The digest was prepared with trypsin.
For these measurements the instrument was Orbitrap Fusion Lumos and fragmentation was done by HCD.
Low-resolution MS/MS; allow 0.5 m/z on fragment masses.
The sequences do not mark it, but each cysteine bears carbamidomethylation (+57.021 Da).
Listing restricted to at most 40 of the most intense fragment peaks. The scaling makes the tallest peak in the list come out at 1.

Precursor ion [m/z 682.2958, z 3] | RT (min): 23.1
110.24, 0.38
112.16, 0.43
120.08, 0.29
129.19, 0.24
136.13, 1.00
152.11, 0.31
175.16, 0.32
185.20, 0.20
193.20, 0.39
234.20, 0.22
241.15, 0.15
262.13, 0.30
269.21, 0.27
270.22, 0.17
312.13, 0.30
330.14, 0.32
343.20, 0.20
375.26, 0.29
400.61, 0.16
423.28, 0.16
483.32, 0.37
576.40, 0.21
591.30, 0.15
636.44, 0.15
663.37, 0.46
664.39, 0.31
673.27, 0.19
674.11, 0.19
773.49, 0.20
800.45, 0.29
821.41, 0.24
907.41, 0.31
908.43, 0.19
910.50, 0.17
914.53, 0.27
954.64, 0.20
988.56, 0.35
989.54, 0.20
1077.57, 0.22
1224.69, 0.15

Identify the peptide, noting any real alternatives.
HMNSTSYFYNHSSQWR, probability 0.99

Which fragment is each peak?
H immonium at 110.24 | F immonium at 120.08 | Y immonium at 136.13 | y1 at 175.16 | a2 at 241.15 | b2 at 269.21 | y2-H2O at 343.20 | y4 at 576.40 | y5 at 663.37 | y6 at 800.45 | b7 at 821.41 | y7 at 914.53 | y15 2+ at 954.64 | y8 at 1077.57 | y9 at 1224.69

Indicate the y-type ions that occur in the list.
y1, y4, y5, y6, y7, y8, y9 and y15.

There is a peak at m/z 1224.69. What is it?
The peak at m/z 1224.69 belongs to y9, i.e. the last 9 residues (FYNHSSQWR), charge 1+.